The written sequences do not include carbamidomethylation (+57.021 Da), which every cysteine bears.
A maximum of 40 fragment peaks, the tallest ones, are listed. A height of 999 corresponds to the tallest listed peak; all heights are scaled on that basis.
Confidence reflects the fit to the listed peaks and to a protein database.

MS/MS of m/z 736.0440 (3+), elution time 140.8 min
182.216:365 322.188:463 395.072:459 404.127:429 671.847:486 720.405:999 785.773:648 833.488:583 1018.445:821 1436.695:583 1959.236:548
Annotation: 322.188 b3, 720.405 b7, 833.488 b8, 1018.445 y8
Matches: {"AHLLADVIQNIQSDSQYYK": "weak"}
Measured neutral mass: 2205.110 Da

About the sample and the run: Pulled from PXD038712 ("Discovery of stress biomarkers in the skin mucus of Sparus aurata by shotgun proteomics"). In terms of species, the sample is from Sparus aurata. Conditions of this sample: material: skin mucus; treatment: hypoxia. Proteolysis: trypsin. The instrument was Q Exactive.